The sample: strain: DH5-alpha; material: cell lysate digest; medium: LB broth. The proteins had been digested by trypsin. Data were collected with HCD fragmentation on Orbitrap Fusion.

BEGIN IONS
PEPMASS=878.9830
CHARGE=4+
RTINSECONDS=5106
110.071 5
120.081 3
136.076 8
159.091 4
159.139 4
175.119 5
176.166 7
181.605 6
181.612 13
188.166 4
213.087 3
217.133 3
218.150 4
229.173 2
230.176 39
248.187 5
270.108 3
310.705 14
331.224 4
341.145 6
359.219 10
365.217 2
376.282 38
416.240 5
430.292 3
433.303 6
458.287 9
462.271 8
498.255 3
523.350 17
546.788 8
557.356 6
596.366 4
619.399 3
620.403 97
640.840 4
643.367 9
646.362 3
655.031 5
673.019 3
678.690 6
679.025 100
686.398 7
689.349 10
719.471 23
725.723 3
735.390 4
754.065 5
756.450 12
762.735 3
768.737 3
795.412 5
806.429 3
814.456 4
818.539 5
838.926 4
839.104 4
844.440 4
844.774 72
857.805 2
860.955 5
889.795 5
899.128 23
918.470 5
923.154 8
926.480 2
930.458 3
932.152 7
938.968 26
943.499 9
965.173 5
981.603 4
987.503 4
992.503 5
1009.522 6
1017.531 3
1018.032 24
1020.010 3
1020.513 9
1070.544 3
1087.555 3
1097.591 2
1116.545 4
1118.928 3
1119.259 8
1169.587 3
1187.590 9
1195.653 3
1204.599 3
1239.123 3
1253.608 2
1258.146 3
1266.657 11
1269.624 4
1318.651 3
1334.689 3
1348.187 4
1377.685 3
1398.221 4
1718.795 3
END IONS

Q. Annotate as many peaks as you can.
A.
376.282 y1
523.350 y2
620.403 y3
310.705 y3^2+
719.471 y4
818.539 y5
981.603 y6
359.219 b1
458.287 b2
557.356 b3
686.398 b4
814.456 b5
943.499 b6
1377.685 b9
689.349 b9^2+
1018.032 b13^2+
679.025 b13^3+
768.737 b16^3+
806.429 b17^3+
1266.657 b18^2+
844.774 b18^3+
1348.187 b19^2+
899.128 b19^3+
932.152 b20^3+
965.173 b21^3+
1195.653 y17-NH3^2+
926.480 b6-NH3
1009.522 b13-NH3^2+
1258.146 b18-NH3^2+
331.224 a1
430.292 a2
213.087 internal DP
498.255 internal PATLD
120.081 imm. F
136.076 imm. Y

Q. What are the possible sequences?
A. (+229.16)-EVVEQEYRDQGK(+229.16)DPATLDYVVPFK(+229.16) (almost certain)

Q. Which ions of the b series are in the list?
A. b1, b2, b3, b4, b5, b6, b9, b13, b16, b17, b18, b19, b20 and b21.

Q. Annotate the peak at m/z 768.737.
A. mz=768.737; ion=b16^3+; description=the first 16 residues (EVVEQEYRDQGKDPAT), charge 3+